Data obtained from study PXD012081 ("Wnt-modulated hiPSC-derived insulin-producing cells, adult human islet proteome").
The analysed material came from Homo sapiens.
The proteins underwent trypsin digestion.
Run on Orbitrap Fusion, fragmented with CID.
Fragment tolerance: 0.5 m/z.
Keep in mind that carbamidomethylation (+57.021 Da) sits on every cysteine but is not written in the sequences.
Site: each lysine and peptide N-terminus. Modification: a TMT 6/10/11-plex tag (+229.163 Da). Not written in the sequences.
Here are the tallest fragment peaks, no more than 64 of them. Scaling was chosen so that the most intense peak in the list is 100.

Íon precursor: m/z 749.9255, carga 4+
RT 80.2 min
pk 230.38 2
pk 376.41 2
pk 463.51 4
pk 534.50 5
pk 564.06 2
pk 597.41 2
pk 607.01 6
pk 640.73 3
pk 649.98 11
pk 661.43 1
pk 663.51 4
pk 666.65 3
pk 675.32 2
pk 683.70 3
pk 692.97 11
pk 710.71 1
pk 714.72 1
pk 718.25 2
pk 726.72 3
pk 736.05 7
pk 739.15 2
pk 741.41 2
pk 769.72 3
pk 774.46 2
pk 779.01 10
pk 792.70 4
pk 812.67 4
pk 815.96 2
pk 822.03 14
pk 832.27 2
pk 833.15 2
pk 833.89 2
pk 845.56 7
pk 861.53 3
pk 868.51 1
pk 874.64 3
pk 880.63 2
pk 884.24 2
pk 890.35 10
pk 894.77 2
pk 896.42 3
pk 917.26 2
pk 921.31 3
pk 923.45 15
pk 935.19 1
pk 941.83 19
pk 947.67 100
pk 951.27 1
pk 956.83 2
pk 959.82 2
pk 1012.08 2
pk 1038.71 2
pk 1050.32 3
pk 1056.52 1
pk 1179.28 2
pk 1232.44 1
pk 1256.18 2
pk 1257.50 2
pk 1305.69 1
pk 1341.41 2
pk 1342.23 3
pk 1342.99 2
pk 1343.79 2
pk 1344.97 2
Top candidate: VSSTGLSLKKEEEEEEASK (almost certain)
PTMs: only the fixed ones; Mass error: -0.3 ppm; Bonds covered: 10 of 18; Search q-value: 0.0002; Taxon: Homo sapiens; Stretches of unproven order: S2-S7, K10-E11, S18-K19
Fragment ions:
ion	m/z
b16+++	822.03
b12+++	649.98
b13+++	692.97
y18+++	890.35
b15+++	779.01
b11+++	607.01
y3	534.50
y4	663.51
y2	463.51
b7	861.53
b9++	666.65
y11+++	675.32